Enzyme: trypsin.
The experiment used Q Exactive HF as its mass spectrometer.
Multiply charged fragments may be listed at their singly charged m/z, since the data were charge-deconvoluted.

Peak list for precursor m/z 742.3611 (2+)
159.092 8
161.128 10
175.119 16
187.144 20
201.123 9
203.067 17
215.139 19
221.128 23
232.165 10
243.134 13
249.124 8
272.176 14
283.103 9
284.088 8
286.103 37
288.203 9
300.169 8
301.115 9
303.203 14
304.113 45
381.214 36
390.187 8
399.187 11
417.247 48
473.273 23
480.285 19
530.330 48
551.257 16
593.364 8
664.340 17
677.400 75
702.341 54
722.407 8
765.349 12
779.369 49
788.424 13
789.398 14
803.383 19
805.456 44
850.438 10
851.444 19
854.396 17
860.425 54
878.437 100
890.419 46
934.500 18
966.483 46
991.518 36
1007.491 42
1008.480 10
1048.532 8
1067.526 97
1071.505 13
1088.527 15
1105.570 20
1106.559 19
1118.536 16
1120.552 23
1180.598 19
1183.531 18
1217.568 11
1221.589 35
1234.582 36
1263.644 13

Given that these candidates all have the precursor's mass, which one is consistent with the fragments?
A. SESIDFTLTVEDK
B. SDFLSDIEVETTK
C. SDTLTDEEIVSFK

C (SDTLTDEEIVSFK).

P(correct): 0.99
Ions assigned: {"b2": 203.067, "b3-18": 286.103, "b3": 304.113, "y3": 381.214, "b4-18": 399.187, "y4": 480.285, "y5": 593.364, "y6": 722.407, "y7": 851.444, "y8": 966.483, "y9": 1067.526, "y10": 1180.598, "y11-18": 1263.644}